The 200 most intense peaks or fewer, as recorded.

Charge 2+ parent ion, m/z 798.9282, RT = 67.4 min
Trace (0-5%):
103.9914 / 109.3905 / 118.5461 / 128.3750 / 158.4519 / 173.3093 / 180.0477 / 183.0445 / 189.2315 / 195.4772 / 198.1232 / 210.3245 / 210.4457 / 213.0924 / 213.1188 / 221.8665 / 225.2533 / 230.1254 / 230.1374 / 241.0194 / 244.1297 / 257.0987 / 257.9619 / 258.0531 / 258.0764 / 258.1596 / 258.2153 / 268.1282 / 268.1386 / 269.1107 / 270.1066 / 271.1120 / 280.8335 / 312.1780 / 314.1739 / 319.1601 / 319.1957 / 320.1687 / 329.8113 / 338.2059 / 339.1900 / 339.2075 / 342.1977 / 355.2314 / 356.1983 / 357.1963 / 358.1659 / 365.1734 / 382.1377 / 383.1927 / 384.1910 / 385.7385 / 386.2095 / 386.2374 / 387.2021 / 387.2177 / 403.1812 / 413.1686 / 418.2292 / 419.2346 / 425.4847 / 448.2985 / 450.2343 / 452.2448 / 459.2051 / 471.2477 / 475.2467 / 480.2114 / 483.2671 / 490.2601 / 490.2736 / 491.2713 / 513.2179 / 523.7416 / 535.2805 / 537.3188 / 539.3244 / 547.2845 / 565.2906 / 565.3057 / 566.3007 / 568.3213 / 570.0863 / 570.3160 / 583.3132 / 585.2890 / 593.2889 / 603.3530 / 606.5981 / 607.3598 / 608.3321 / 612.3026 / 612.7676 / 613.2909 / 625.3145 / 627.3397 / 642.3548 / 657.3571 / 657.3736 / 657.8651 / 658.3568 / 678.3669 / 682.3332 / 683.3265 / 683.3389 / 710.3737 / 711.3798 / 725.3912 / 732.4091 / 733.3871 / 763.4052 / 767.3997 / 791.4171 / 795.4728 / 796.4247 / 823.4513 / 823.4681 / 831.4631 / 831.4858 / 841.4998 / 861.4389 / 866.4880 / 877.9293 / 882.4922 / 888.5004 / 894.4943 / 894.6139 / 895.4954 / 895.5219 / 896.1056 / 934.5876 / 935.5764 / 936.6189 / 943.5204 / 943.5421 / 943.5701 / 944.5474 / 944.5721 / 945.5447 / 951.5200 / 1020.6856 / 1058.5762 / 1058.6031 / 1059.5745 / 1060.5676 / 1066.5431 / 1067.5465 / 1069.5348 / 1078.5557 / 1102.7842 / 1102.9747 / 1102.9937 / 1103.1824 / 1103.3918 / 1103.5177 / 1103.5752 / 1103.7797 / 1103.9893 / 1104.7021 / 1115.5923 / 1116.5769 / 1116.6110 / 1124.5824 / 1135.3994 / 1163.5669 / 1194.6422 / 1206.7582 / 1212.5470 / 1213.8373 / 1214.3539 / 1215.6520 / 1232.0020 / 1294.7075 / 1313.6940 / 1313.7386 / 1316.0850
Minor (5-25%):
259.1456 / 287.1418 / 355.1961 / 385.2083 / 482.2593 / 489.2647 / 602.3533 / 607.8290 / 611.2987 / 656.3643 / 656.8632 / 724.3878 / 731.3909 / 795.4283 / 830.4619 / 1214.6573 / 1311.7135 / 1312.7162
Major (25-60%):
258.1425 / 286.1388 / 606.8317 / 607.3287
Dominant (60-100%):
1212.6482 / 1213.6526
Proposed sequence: [+57.0215]-DIVPGDIVEIAVGDK (confidence 0.65)
Measured neutral mass: 1595.842 Da
Peak labels:
- 1212.65: y12
- 1213.65: y12 iso1
- 258.14: a2
- 286.14: b2
- 606.83: y12++
- 607.33: y12++ iso1
- 1214.66: y12 iso2
- 385.21: b3
- 656.36: y13++
- 287.14: b2 iso1
- 830.46: y8
- 1311.71: y13
- 611.30: int(PGDIVE)
- 482.26: b4
- 259.15: a2 iso1
- 489.26: y5
- 656.86: y13++ iso1
- 607.83: y12++ iso2
- 602.35: y6
- 1312.72: y13 iso1
- 731.39: y7
- 418.23: y4
- 319.16: y3
- 1115.59: y11
- 386.21: b3 iso1
- 831.46: y8 iso1
- 1215.65: y12 iso3
- 383.19: int(PGDI)
- 270.11: int(PGD)
- 943.54: y9
- 603.35: y6 iso1
- 612.30: int(PGDIVE) iso1
- 1058.58: y10
- 271.11: int(PGD) iso1
- 1194.64: y12-H2O
- 1059.57: y10 iso1
- 608.33: y12++ iso3
- 767.40: b7
- 357.20: y7-H2O++
- 483.27: b4 iso1
- 244.13: y2-H2O
- 268.13: b2-H2O
- 419.23: y4 iso1

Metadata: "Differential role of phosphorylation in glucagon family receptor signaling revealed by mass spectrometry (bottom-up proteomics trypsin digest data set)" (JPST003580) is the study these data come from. Sampled organism(s): Homo sapiens. FreeStyle 293-F lysates; anti-FLAG (or streptavidin) enrichment on AssayMap Bravo; reduction, alkylation, trypsin/Lys-C digest; nanoElute C18 80 min gradient on timsTOF Pro, DDA-PASEF and DIA-PASEF; Mascot search and Skyline quantification. The sample: strain: FreeStyle 293-F; material: cells; treatment: GIP (1-42); dose: 1 µM; time: 10 min. The digesting enzyme was trypsin.